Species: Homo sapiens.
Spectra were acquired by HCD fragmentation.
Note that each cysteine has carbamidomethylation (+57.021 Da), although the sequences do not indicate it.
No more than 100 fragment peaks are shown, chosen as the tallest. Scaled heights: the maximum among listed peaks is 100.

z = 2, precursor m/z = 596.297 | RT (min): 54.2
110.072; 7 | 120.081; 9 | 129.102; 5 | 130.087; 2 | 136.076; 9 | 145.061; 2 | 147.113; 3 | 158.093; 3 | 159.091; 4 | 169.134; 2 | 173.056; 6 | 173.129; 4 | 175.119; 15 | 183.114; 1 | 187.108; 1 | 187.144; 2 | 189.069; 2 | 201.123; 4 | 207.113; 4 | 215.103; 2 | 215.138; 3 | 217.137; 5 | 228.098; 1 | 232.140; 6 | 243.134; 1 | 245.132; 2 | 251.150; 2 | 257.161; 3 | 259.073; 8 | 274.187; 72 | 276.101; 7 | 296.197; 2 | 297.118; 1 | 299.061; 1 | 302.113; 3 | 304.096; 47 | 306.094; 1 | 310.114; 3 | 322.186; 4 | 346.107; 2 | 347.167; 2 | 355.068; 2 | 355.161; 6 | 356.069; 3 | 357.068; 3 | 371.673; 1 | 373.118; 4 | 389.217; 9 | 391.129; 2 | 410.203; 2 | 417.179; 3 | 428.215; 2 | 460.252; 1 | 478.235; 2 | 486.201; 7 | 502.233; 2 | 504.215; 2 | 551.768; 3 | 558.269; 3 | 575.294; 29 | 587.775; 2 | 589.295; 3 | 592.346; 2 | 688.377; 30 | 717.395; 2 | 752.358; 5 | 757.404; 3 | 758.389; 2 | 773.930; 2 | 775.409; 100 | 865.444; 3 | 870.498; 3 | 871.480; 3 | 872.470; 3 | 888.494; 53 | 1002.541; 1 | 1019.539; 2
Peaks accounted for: 775.409 [y6]; 274.187 [y2]; 888.494 [y7]; 304.096 [b3]; 688.377 [y5]; 575.294 [y4]; 175.119 [y1]; 389.217 [y3]; 276.101 [a3]; 486.201 [b5-H2O]; 173.056 [b2]; 217.137 [int ML-CO]; 201.123 [int LS]; 159.091 [imm(W)]; 173.129 [int LS-CO]; 417.179 [b4]; 257.161 [y2-NH3]; 757.404 [y6-H2O]; 158.093 [y1-NH3]; 302.113 [int WD]; 558.269 [y4-NH3]; 502.233 [int SIWD]; 245.132 [int ML]; 1019.539 [y8]; 504.215 [b5]; 758.389 [y6-NH3]; 145.061 [a2]; 215.103 [int DV]; 189.069 [int GM]; 183.114 [int LS-H2O]; 187.108 [int DV-CO]
Rank 1: DGMLSIWDVR (very strong, 99%)
Mods: none; Molecular formula: C52H82N14O16S; Monoisotopic mass: 1190.5754 Da; Bond coverage: 8 of 9; Protein: Nucleoporin Nup43 (NUP43, Q8NFH3); Species: Homo sapiens; Measured neutral mass: 1190.579 Da